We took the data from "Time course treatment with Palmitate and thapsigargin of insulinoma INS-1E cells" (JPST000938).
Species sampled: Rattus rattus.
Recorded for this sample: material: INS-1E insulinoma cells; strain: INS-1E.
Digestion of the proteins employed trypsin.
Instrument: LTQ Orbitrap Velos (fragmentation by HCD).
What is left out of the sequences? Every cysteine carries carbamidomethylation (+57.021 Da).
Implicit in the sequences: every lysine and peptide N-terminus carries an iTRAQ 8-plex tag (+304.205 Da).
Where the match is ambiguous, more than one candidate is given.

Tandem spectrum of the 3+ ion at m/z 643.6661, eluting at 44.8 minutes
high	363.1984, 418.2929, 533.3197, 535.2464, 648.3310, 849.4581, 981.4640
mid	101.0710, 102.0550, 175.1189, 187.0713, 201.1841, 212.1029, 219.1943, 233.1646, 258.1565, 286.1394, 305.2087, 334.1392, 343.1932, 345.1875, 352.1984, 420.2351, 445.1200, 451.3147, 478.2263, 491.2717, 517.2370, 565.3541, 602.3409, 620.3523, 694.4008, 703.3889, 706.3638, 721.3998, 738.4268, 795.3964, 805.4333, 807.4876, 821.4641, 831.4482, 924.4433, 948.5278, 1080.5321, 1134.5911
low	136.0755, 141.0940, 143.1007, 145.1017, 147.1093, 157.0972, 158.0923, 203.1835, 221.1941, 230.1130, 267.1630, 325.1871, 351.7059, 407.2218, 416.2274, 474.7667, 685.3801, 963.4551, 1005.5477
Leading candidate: LDSTQVGEFLGDSTR - 99%
Calculated mass: 1927.9794 Da
Precursor error: -1.5 ppm
Matched intensity: 73%
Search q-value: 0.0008
Source protein: Brefeldin A-inhibited guanine nucleotide-exchange protein 2 (Arfgef2, Q7TSU1)
Residues: 695-709
Observed mass: 1927.976 Da
Order taken from the database: S13-T14
Fragment ions: y1 = 175.12; y3 = 363.20; y4 = 478.23; y5 = 535.25; y6 = 648.33; y7 = 795.40; y8 = 924.44; y9 = 981.46; y10 = 1080.53; b1 = 418.29; b2 = 533.32; b3 = 620.35; b4 = 721.40; b5 = 849.46; b6 = 948.53; b7 = 1005.55; b8 = 1134.59; y1-NH3 = 158.09; y2-H2O = 258.16; y3-H2O = 345.19; y5-H2O = 517.24; y9-H2O = 963.46; b3-H2O = 602.34; b4-H2O = 703.39; b5-H2O = 831.45; a5 = 821.46; int. VG = 157.10; int. GE = 187.07; int. TQ-H2O = 212.10; int. TQ = 230.11; int. VGE = 286.14; int. GEF = 334.14; immonium Q = 101.07; immonium E = 102.06; tag ion = 305.21